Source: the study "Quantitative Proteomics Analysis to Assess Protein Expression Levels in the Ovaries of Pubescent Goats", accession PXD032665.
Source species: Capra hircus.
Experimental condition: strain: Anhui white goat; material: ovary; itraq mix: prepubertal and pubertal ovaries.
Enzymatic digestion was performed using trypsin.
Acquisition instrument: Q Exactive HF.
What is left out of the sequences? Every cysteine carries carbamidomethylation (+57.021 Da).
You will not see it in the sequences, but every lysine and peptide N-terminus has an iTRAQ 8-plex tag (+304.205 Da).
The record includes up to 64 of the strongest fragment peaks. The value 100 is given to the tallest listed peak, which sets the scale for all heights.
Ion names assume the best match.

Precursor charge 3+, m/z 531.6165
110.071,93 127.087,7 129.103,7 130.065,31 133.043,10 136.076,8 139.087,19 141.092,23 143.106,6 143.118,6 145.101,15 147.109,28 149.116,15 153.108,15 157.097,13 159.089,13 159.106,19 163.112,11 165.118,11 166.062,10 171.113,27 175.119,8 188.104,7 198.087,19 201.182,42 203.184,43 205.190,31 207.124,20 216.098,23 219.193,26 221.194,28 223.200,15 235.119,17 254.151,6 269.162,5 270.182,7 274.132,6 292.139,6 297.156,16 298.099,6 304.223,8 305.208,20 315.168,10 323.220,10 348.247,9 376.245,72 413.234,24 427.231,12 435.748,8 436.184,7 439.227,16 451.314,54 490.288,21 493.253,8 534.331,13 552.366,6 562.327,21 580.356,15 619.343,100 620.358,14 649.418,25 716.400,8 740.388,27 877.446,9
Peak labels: b3+ 619.343; imm(H) 110.071; b1+ 376.245; y1+ 451.314; y3+ 740.388; b2+ 562.327; y4++ 439.227; y2+ 580.356; a2+ 534.331; imm(W) 159.089; b5++ 427.231; imm(C(cam)) 133.043; a1+ 348.247; y4+ 877.446; b4+ 716.400; int. GPH 292.139
Possible peptides:
  AWGPHCEK: 0.99
Elemental formula: C57[13C]14H109N19[15N]2O18S
Calculated mass: 1591.8391 Da
Mass error: -7.1 ppm
Matched intensity: 39%
Cleavages seen: 7 of 7
Neutral mass: 1591.828 Da